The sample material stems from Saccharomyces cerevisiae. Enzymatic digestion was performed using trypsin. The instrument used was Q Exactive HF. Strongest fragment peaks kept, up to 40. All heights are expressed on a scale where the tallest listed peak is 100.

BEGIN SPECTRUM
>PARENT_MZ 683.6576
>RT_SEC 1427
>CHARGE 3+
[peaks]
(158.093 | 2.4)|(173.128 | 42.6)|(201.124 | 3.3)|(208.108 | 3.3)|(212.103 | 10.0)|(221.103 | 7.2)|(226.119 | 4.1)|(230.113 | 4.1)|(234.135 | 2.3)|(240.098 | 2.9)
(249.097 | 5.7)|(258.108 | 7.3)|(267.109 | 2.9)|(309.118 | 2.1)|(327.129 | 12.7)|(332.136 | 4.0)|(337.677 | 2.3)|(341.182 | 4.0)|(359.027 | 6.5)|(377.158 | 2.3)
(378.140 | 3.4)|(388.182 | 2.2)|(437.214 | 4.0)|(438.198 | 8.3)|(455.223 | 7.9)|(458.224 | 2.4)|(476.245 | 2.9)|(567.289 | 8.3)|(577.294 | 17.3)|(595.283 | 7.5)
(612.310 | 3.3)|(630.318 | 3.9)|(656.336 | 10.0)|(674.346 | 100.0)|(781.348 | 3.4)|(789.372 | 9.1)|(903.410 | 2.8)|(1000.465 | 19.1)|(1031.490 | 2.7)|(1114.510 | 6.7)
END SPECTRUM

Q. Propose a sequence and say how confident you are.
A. SIQEHPDKNPNDPTATER (firm)

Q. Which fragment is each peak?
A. 476.245 [y4] | 577.294 [y5] | 674.346 [y6] | 337.677 [y6(2+)] | 789.372 [y7] | 903.410 [y8] | 1000.465 [y9] | 1114.510 [y10] | 201.124 [b2] | 458.224 [b4] | 595.283 [b5] | 158.093 [y1-NH3] | 388.182 [y3-NH3] | 230.113 [y4-NH3(2+)] | 656.336 [y6-H2O] | 1031.490 [b9-H2O] | 173.128 [a2] | 567.289 [a5] | 212.103 [int NP] | 240.098 [int QE-H2O] | 249.097 [int EH-H2O] | 258.108 [int QE] | 267.109 [int EH] | 327.129 [int PND] | 341.182 [int PDK] | 455.223 [int PDKN]

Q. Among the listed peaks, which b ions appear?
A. b2, b4 and b5.

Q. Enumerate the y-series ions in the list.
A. y4, y5, y6, y7, y8, y9 and y10.

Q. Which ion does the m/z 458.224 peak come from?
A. m/z 458.224: b4, the first 4 residues (SIQE), charge 1+.

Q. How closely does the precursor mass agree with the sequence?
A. A theoretical m/z of 683.6592 puts the error at -2.4 ppm.